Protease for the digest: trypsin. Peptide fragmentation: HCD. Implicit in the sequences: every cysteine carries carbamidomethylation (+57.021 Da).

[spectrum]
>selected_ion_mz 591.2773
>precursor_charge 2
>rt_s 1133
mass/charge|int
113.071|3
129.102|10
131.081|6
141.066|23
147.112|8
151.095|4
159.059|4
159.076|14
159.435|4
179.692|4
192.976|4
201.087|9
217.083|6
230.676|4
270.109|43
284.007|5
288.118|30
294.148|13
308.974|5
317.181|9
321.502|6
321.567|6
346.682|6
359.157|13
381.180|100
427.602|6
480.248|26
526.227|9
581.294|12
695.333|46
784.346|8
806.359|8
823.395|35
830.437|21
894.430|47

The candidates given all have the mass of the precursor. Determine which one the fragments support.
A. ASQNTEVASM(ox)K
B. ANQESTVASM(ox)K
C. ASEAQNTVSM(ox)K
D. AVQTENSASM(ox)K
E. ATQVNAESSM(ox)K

C, that is, ASEAQNTVSM(ox)K. Count the b and y ions that match: 4 for A, 3 for B, 11 for C, 3 for D and 3 for E.

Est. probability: 99%
Assignments: y1-H2O = 129.102; a2 = 131.081; b2-H2O = 141.066; y1 = 147.112; b2 = 159.076; internal-EA = 201.087; internal-SE = 217.083; b3-H2O = 270.109; b3 = 288.118; y2 = 294.148; y3-CH4SO = 317.181; b4 = 359.157; y3 = 381.180; y4 = 480.248; y5 = 581.294; y6 = 695.333; b8-NH3 = 784.346; y7 = 823.395; y8-CH4SO = 830.437; y8 = 894.430